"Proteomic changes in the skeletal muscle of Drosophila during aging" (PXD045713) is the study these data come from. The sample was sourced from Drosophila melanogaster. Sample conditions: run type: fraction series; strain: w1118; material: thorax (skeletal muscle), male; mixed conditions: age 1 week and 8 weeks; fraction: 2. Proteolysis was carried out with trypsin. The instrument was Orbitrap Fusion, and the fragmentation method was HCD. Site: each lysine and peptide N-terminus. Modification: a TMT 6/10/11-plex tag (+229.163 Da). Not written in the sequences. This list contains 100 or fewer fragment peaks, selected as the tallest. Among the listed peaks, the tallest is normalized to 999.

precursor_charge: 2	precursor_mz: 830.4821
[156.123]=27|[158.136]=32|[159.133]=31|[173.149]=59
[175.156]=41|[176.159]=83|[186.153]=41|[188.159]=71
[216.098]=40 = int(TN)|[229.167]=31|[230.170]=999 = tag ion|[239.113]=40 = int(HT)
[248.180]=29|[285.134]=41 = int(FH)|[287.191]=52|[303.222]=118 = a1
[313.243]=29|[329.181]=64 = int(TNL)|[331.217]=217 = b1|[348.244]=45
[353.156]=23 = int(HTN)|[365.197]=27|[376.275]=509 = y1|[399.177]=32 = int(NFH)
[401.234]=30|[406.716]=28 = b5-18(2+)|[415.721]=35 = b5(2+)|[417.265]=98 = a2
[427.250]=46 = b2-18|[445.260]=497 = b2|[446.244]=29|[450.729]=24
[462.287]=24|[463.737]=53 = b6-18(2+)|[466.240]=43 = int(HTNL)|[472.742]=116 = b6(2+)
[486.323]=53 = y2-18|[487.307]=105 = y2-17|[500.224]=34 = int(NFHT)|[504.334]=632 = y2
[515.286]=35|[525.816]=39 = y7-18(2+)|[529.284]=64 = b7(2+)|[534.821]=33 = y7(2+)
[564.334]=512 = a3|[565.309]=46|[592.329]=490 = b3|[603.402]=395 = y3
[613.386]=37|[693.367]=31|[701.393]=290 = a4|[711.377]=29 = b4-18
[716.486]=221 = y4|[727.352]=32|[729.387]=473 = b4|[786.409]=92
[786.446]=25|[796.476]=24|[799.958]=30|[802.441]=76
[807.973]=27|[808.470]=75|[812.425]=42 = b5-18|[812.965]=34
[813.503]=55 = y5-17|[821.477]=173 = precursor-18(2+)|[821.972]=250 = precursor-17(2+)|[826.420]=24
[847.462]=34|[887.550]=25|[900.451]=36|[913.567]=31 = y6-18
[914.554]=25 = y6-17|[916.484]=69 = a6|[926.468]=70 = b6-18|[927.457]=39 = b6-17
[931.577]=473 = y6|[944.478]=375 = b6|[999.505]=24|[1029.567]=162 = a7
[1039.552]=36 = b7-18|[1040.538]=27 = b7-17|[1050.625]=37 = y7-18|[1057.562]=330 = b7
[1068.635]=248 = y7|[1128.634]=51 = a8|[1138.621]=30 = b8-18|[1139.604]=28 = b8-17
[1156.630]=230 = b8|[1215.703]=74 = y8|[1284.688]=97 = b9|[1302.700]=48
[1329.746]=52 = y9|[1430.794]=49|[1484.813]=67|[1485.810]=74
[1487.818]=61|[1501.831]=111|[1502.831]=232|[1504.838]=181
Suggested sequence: TNFHTNLVQK (prob. 99%)
PTMs: only the fixed ones
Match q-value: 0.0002
From protein: Short stop, isoform H (shot, A1Z9J3)
Protein positions: 553-562
Taxon: Drosophila melanogaster
Order not fixed by the main ion series: none